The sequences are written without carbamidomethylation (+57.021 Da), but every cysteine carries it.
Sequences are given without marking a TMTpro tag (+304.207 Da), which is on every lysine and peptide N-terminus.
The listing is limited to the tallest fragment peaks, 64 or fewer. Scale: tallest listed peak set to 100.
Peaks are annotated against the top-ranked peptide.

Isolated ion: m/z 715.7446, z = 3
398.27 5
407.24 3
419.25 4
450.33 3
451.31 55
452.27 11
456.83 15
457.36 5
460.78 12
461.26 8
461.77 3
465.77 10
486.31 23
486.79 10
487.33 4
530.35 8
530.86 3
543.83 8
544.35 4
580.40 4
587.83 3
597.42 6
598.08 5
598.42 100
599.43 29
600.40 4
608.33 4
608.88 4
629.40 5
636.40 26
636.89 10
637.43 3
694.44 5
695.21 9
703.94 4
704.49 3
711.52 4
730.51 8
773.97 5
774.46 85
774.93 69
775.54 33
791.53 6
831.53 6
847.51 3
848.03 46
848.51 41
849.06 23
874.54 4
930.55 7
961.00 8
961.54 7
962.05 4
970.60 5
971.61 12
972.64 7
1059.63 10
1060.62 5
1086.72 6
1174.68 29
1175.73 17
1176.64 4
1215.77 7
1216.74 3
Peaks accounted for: 451.31 -> y1 +K, 598.42 -> y2 +F, 711.52 -> y3 +L, 874.54 -> y4 +Y, 971.61 -> y5 +P, 486.31 -> y5²⁺, 1086.72 -> y6 +D, 543.83 -> y6²⁺, 1215.77 -> y7 +E, 608.33 -> y7²⁺, 419.25 -> b1 +N, 629.40 -> b3 +PL, 730.51 -> b4 +T, 831.53 -> b5 +T, 930.55 -> b6 +V, 465.77 -> b6²⁺, 1059.63 -> b7 +E, 530.35 -> b7²⁺, 1174.68 -> b8 +D, 587.83 -> b8²⁺, 636.40 -> b9²⁺ +P, 774.46 -> b11²⁺ +YL, 848.03 -> b12²⁺ +F, 580.40 -> y2-H2O, 694.44 -> y3-NH3, 456.83 -> b6-H2O²⁺, 452.27 -> y1 M+1, 599.43 -> y2 M+1, 972.64 -> y5 M+1, 1060.62 -> b7 M+1, 1175.73 -> b8 M+1, 1216.74 -> y7 M+1
Putative peptide: NPLTTVEDPYLFK
Assignment confidence: near certain
Chemical formula: C88[13C]14H159N17[15N]4O28
Precursor mass error: +4.9 ppm
Intensity explained: 64%
Measured neutral mass: 2144.212 Da

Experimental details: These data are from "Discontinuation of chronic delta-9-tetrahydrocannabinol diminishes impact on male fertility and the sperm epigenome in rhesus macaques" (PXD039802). The specimen is from Macaca mulatta. Digest: trypsin. Data were collected on Orbitrap Fusion. Fragment masses are of low resolution, good to about 0.5 m/z.